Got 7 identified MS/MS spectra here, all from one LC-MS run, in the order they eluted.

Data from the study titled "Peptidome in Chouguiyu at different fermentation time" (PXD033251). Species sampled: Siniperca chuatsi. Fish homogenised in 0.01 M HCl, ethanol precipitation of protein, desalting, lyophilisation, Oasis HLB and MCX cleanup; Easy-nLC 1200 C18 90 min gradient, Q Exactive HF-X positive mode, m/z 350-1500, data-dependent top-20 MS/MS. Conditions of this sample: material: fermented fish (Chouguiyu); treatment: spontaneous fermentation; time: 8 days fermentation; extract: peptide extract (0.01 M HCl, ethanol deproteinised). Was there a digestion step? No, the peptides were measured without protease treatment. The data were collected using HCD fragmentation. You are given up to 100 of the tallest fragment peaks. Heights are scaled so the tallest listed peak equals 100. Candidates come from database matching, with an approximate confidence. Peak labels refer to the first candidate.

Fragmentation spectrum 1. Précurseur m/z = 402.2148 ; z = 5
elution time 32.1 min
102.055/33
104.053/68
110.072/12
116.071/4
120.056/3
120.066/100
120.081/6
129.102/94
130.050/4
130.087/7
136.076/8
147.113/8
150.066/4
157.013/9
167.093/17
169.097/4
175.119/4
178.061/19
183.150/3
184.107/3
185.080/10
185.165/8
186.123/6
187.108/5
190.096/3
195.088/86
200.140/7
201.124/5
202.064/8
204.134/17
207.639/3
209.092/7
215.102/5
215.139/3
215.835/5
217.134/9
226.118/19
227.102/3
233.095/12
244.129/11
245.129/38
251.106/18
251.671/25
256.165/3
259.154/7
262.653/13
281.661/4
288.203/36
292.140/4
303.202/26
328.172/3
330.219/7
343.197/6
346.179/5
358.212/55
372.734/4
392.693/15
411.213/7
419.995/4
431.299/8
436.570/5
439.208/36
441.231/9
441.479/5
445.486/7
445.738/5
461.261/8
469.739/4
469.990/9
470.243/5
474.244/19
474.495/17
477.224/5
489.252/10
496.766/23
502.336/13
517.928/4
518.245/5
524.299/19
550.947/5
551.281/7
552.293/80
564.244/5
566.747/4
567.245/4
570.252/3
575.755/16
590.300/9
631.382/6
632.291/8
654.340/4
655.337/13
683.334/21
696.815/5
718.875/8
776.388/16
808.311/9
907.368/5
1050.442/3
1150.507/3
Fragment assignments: y1 147.113 | y2 204.134 | y3 303.202 | y4 431.299 | y5 502.336 | y5^2 251.671 | y6 631.382 | y7^2 372.734 | y11^3 436.570 | y12^2 718.875 | y13^2 776.388 | y13^3 517.928 | y14^3 550.947 | b10^2 632.291 | y1-18 129.102 | y1-17 130.087 | y2-18 186.123 | y2-17 187.108 | y4-17^2 207.639 | b6-17 683.334 | a2 201.124 | immonium E 102.055 | immonium Y 136.076 | y14^3 isotope 551.281
Peptide matches:
1) IDKVDEERYDLEAKVGK: 99%
Precursor mass error: +2.8 ppm | Cleavages seen: 11 of 16 | Protein match: Troponin I (B9VJM2) | Protein positions: 68-84 | Residues the ladder does not order: I1-K3, E7-D10

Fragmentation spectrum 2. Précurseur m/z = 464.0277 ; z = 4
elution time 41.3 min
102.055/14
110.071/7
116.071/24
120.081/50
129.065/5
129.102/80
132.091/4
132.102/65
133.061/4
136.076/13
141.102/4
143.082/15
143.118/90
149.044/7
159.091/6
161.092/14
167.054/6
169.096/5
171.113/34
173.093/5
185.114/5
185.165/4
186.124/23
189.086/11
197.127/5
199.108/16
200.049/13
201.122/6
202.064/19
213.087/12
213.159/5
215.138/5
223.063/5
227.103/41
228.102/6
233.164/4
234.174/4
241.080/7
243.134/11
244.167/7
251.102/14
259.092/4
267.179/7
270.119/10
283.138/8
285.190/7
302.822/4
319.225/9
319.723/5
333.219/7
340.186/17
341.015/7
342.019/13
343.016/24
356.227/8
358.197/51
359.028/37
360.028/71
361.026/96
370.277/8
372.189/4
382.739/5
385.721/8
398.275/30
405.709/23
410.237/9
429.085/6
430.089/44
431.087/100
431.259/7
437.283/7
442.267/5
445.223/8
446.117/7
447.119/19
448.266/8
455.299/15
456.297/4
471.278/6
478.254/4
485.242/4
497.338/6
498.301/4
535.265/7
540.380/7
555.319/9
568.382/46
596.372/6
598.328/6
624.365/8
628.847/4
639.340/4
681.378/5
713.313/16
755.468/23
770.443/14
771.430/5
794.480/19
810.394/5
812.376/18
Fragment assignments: y1 132.102 | y4 431.259 | y7 770.443 | y7^2 385.721 | y8^2 442.267 | b2 189.086 | b3-18 228.102 | a2 161.092 | immonium E 102.055
Peptide matches:
1) STGAAKAVGKVIPELNGKL: 90%
Precursor mass error: +1.9 ppm | Cleavages seen: 5 of 18 | Protein match: Glyceraldehyde-3-phosphate dehydrogenase (D7RF66) | Protein positions: 208-226 | Residues the ladder does not order: S1-T2, G3-V11, P13-L15, N16-K18

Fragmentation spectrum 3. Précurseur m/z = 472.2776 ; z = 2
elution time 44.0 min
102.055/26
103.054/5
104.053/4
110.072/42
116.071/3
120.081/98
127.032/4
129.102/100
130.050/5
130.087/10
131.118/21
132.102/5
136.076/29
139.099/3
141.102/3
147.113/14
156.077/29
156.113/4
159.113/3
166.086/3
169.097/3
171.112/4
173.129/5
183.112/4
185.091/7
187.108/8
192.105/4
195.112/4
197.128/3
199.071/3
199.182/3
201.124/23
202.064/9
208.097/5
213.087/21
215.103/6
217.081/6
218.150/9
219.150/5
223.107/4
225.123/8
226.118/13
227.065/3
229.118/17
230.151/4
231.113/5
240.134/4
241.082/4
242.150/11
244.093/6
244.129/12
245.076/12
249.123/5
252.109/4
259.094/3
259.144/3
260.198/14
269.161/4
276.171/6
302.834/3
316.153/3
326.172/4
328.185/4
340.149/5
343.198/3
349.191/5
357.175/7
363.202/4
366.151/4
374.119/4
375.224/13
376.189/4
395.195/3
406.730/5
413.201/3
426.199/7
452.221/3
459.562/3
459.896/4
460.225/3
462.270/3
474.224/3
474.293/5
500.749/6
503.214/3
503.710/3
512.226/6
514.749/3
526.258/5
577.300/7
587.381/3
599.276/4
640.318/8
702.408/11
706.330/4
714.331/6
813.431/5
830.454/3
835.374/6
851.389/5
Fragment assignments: y1 132.102 | y2 260.198 | y3 375.224 | y4 474.293 | y5 587.381 | y6 702.408 | y7 830.454 | b2 242.150 | b3 357.175 | b7^2 406.730 | y6-17^2 343.198 | y7-17 813.431 | b2-17 225.123 | b3-17 340.149
Peptide matches:
1) LQDLVDKL: 90%
Precursor mass error: +2.2 ppm | Cleavages seen: 7 of 7 | Residues the ladder does not order: none

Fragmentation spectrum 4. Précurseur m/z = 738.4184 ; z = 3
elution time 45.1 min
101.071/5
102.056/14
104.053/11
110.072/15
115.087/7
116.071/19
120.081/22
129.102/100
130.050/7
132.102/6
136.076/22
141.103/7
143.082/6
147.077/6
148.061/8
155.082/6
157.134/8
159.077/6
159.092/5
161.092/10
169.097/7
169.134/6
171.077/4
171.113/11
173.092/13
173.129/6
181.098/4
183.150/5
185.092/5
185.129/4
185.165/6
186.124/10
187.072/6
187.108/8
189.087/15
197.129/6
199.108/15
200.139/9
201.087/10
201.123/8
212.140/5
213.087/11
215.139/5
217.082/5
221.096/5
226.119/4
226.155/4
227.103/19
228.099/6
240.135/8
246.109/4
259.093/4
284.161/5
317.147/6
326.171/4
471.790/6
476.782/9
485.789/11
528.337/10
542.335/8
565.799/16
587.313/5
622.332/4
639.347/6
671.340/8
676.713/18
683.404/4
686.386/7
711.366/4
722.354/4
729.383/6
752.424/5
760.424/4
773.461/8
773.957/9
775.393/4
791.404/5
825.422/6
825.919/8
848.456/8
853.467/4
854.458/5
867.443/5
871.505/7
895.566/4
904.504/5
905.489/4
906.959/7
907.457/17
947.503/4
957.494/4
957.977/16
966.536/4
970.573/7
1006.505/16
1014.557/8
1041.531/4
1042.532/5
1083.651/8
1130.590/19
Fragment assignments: y2 221.096 | y8 791.404 | y9 904.504 | y11 1130.590 | y11^2 565.799 | b2 189.087 | b3 246.109 | b4 317.147 | b7 587.313 | b8 686.386 | b10 871.505 | b11 970.573 | b11^2 485.789 | b12 1083.651 | b12^2 542.335 | b2-18 171.077 | b3-18 228.099 | b11-18^2 476.782 | b16-17^2 760.424 | a2 161.092 | PELNGK internal 639.347 | immonium E 102.056 | immonium M 104.053
Peptide matches:
1) STGAAKAVGKVIPELNGKLTGMA: 99%
Precursor mass error: +3.8 ppm | Cleavages seen: 11 of 22 | Protein match: Glyceraldehyde-3-phosphate dehydrogenase (D7RF66) | Protein positions: 208-230 | Residues the ladder does not order: S1-T2, A5-A7, G9-K10, P13-E14, N16-G21, M22-A23

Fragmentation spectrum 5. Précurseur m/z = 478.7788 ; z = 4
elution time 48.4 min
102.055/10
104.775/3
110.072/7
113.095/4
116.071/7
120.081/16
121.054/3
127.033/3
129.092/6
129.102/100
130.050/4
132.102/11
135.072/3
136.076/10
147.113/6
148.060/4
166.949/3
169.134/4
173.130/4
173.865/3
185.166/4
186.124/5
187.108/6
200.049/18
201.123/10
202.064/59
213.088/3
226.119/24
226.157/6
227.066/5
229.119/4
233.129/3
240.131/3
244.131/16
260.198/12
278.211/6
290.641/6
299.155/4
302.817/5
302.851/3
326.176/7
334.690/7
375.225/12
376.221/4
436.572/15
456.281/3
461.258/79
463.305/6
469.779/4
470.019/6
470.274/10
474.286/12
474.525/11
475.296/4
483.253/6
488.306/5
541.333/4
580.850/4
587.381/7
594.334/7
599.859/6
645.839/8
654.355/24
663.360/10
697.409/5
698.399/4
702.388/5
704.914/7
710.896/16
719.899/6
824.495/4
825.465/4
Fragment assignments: y1 132.102 | y2 260.198 | y3 375.225 | y4 474.286 | y5 587.381 | y10^2 599.859 | b11^2 663.360 | b12^2 719.899 | b15^3 594.334 | y4-18 456.281 | y12-18^2 697.409 | b2-18 227.066 | b4-18 483.253 | b5-18^2 299.155 | b11-18^2 654.355 | b12-18^2 710.896 | a1 102.055 | prec-17^4 474.525
Peptide matches:
1) EDKKNVVRLQDLVDKL: 90%
Precursor mass error: +3.7 ppm | Cleavages seen: 6 of 15 | Residues the ladder does not order: E1-V6, V7-D11

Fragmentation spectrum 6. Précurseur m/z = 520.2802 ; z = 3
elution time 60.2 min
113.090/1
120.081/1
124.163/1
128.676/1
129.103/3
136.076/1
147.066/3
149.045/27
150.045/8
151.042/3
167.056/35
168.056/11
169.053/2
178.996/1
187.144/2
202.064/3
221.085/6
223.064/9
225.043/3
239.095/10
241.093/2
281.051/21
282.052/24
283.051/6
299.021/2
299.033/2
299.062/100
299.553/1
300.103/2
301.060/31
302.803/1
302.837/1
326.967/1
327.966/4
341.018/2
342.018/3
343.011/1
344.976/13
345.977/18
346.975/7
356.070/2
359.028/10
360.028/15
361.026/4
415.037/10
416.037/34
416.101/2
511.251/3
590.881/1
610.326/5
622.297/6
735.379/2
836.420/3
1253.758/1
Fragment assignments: y5 622.297 | y6 735.379 | y7 836.420 | b5 511.251 | b6 610.326 | immonium F 120.081
Peptide matches:
1) LPDGQVITIGNERF: 90%
Precursor mass error: +2.3 ppm | Cleavages seen: 5 of 13 | Residues the ladder does not order: L1-Q5, G10-F14

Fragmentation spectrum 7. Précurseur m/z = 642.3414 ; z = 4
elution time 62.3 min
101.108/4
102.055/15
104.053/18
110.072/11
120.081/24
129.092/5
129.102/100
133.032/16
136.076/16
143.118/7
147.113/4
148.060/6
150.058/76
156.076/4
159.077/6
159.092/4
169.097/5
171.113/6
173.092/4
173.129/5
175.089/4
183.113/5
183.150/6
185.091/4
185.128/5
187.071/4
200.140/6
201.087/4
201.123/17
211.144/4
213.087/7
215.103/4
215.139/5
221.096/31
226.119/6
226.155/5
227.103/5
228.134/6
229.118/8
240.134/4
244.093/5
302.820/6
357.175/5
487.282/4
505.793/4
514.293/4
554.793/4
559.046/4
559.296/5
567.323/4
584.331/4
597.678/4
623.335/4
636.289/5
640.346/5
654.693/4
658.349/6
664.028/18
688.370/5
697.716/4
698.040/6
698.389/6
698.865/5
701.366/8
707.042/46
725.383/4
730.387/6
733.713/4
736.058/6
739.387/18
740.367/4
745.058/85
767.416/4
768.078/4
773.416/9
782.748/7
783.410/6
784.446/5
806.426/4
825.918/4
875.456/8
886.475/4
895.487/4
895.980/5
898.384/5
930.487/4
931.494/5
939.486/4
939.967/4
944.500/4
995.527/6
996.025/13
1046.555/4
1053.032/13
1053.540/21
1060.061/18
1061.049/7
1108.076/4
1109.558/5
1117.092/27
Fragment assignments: y1 150.058 | y2 221.096 | b5 584.331 | b7 784.446 | b9^2 514.293 | b15^2 895.487 | b16^3 640.346 | b17^2 995.527 | b17^3 664.028 | b18^2 1060.061 | b18^3 707.042 | b19^2 1117.092 | b19^3 745.058 | b20^3 782.748 | b21^3 806.426 | b2-17 226.119 | b5-17 567.323 | b7-17 767.416 | b19-18^2 1108.076 | a1 101.108 | NLE internal 357.175 | immonium E 102.055 | immonium M 104.053 | immonium H 110.072 | b15^2 isotope 895.980 | b17^2 isotope 996.025
Peptide matches:
1) KNLEVTVKDLQHRLDEAENLAM: 90%
Precursor mass error: +5.6 ppm | Cleavages seen: 10 of 21 | Residues the ladder does not order: K1-V5, T6-V7, K8-D9, L10-D15